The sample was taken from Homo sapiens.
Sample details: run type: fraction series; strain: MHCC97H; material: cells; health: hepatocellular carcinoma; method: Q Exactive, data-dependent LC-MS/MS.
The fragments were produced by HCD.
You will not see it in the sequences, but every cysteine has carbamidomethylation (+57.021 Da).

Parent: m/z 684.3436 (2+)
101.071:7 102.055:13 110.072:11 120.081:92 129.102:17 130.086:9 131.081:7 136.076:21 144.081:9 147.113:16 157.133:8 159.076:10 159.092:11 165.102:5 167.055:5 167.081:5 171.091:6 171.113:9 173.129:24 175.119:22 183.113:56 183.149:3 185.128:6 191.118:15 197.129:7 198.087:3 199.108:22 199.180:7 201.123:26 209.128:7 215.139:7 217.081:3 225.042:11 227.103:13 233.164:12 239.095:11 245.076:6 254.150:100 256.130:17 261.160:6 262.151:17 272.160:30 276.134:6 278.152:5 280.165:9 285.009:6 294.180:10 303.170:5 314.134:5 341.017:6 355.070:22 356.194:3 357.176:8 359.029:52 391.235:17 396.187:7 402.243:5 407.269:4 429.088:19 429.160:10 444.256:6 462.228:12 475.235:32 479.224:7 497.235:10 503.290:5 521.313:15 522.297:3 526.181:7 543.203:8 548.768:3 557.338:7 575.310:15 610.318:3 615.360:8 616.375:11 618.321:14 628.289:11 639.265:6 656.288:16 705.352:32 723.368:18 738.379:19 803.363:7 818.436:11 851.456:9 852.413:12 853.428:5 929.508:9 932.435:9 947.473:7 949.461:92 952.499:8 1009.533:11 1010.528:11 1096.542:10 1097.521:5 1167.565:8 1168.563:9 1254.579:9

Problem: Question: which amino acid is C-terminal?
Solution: Lysine, symbol K.

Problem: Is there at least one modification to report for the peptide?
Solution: No.

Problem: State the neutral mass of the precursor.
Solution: Multiplying (m/z − 1.00728) by 2 gives a neutral mass of 1366.673 Da.

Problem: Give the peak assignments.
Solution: 147.113 y1; 294.180 y2; 407.269 y3; 521.313 y4; 723.368 y6; 852.413 y7; 949.461 y8; 475.235 y8++; 1096.542 y9; 548.768 y9++; 1167.565 y10; 201.123 b2; 272.160 b3; 129.102 y1-H2O; 130.086 y1-NH3; 618.321 y5-H2O; 705.352 y6-H2O; 932.435 y8-NH3; 183.113 b2-H2O; 254.150 b3-H2O; 173.129 a2; 131.081 int SA-CO; 159.076 int SA; 199.108 int PE-CO; 217.081 int ES; 227.103 int PE; 233.164 int LF-CO; 261.160 int LF; 314.134 int PES; 429.160 int PESD; 543.203 int PESDN; 656.288 int PESDNL; 102.055 imm(E); 120.081 imm(F); 1168.563 y10 iso1

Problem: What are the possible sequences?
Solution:
#1 ISAFPESDNLFK | 99%

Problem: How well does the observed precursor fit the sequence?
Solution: Expected m/z 684.3457; deviation -3.1 ppm.

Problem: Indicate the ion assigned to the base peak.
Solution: It is b3-H2O at m/z 254.150: the first 3 residues (ISA), charge 1+ after loss of water.